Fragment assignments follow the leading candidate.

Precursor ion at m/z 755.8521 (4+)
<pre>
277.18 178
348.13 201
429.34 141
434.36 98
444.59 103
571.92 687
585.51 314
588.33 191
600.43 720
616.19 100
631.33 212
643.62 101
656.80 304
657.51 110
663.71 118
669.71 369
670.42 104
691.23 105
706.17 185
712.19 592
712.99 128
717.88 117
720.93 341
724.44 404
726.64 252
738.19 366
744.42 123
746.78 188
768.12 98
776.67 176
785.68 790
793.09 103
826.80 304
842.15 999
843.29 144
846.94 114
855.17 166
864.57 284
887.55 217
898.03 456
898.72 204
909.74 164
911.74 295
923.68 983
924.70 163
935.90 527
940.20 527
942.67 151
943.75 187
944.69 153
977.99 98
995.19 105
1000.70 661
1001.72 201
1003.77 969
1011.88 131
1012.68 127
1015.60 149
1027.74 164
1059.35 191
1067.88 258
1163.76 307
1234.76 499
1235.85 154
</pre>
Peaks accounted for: 429.34: y3 +FPR[Label:13C(6)15N(4)] | 631.33: y5 +SD | 434.36: y7^2 +HV | 571.92: y9^2 +FQ | 600.43: y10^2 +G | 656.80: y11^2 +L | 720.93: y12^2 +Q | 785.68: y13^2 +E | 842.15: y14^2 +I | 923.68: y15^2 +Y | 616.19: y15^3 | 1003.77: y16^2 +C[Carbamidomethyl] | 1067.88: y17^2 +Q | 724.44: b7 | 887.55: b8 +Y | 1015.60: b9 +Q | 588.33: b10^2 +C[Carbamidomethyl] | 726.64: b12^2 +YI | 855.17: b14^2 +EQ | 911.74: b15^2 +L | 940.20: b16^2 +G | 826.80: b21^3 | 669.71: y16^3 or b11^2
Likeliest peptide: THDLDAAYQC[Carbamidomethyl]YIEQLGFQHVSDFPR[Label:13C(6)15N(4)]
Match confidence: very strong, 99%
Next best: -
Mass error: -0.2 ppm
Matched intensity: 52%
Bond coverage: 14 of 24
Protein: Bleomycin resistance protein (NWMN_2420, A0A0H3KF41)
Precursor neutral mass: 3019.379 Da

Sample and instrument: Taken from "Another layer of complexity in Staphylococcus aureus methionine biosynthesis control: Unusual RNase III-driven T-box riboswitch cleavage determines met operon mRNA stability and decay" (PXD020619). Organism: Staphylococcus aureus subsp. aureus str. Newman. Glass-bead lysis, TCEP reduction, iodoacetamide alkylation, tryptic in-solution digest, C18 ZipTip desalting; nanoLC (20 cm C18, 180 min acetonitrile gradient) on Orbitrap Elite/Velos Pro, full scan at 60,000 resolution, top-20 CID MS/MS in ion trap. Proteolysis: trypsin. Precursor fragmentation: CID. Fragments were measured at unit resolution, so match them within 0.5 m/z.